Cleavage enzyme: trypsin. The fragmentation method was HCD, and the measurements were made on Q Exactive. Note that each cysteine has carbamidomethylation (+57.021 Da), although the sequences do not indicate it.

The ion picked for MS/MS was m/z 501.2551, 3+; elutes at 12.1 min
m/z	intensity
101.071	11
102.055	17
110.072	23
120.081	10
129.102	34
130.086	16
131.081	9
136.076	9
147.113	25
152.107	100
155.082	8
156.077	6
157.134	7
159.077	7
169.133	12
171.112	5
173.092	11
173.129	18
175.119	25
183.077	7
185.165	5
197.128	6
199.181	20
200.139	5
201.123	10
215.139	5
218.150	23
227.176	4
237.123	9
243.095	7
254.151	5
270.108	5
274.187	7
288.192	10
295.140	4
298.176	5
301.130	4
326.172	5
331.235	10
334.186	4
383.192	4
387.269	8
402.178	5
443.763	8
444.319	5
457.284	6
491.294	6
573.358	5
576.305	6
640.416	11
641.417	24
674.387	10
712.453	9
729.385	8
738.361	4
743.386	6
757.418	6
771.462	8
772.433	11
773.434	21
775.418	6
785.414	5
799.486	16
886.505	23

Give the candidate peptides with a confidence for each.
TYHK(+68.03)ESDELIAK (prob. 0.99)

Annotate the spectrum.
y1-H2O = 129.10, y1 = 147.11, imm(H) = 110.07, y2 = 218.15, imm(E) = 102.06, y1-NH3 = 130.09, y2-NH3 = 201.12, y3 = 331.24, imm(Y) = 136.08, a2 = 237.12, y7-H2O = 757.42, y7 = 775.42, y4 = 444.32, b3 = 402.18, y5 = 573.36, y2-H2O = 200.14

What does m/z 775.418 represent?
The identity of the m/z 775.418 peak is y7: the last 7 residues (SDELIAK), charge 1+.

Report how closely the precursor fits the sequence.
Since the calculated m/z is 501.2560, the error works out to -1.7 ppm.

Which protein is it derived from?
Triosephosphate isomerase (tpiA, P0A860), residues 100 to 111.